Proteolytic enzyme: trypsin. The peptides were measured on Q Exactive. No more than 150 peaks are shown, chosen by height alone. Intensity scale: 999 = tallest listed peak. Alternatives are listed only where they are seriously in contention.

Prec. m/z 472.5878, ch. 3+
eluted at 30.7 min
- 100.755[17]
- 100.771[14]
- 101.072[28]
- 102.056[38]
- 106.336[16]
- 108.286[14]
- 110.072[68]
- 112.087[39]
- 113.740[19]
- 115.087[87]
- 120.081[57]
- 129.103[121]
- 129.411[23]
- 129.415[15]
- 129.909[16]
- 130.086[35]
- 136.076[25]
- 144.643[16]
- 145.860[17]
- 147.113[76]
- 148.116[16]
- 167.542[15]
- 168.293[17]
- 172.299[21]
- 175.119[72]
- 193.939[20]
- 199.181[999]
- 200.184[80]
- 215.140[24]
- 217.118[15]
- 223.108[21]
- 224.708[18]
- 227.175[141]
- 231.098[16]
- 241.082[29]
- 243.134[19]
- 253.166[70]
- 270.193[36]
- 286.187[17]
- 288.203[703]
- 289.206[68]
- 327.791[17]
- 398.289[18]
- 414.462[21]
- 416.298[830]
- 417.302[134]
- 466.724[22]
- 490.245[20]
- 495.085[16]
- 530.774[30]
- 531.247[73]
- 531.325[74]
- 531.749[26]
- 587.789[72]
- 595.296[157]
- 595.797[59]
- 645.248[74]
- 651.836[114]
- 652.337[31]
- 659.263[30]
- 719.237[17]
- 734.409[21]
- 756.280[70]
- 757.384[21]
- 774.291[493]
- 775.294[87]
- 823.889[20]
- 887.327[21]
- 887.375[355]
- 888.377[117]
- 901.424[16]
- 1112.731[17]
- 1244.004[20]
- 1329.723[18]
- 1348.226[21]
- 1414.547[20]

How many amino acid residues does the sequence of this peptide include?
Number of residues: 11.

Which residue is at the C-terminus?
K, that is, lysine.

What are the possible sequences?
IIEEREDDLRK
Posterior probability: 99%

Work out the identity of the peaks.
- imm E, 102.06
- imm R-NH3, 112.09
- y1-H2O, 129.10
- y1-NH3, 130.09
- y1, 147.11
- y1 isotope, 148.12
- a2, 199.18
- a2 isotope, 200.18
- internal-IE-CO, 215.14
- b2, 227.18
- internal-IE, 243.13
- internal-LR, 270.19
- y2-NH3, 286.19
- y3-H2O, 398.29
- y3, 416.30
- y3 isotope, 417.30
- y8^2+, 530.77
- y4, 531.33
- y9^2+, 595.30
- y9^2+ isotope, 595.80
- y10^2+, 651.84
- y10^2+ isotope, 652.34
- y6-H2O, 757.38

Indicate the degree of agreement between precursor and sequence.
m/z (calc) = 472.5878; error = 0.0 ppm.

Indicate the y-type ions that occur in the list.
y1, y3, y4, y8, y9 and y10.